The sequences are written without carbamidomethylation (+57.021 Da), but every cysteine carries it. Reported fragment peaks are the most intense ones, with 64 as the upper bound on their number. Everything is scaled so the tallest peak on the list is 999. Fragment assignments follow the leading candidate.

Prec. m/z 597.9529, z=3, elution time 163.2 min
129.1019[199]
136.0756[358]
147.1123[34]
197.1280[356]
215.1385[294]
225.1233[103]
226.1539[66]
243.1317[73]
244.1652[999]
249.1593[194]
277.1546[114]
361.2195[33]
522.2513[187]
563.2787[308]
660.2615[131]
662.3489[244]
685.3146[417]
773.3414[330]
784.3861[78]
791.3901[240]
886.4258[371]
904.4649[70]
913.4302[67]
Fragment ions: 147.1123 is y1 | 522.2513 is y5 | 685.3146 is y6 | 784.3861 is y7 | 913.4302 is y8 | 277.1546 is b2 | 129.1019 is y1-H2O | 249.1593 is a2 | 136.0756 is Y immonium
Best hit: LYLETMQEVYSNSSK, 0.90
Molecular formula: C78H122N18O28S; Theoretical neutral mass: 1790.8397 Da; Mass error: -1.6 ppm; Share of listed intensity explained: 31%; Backbone bonds with an ion: 6 of 14; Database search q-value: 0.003; Taxon: Pseudomonas putida; Observed mass: 1790.837 Da
Looks chimeric with: SERDGDILLEVSDSVR (3+), giving 361.2195 is y3 | 563.2787 is y5 | 660.2615 is b6 | 662.3489 is y6 | 773.3414 is b7 | 791.3901 is y7 | 886.4258 is b8

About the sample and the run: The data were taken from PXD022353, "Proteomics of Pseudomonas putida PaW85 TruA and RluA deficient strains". Derived from Pseudomonas putida KT2440. Experimental condition: strain: PaW85 (KT2440 isogenic); material: whole cells; genotype: wild type; medium: M9 glucose + casamino acids; time: mid-log phase. Protease used: trypsin. Recorded on LTQ Orbitrap XL.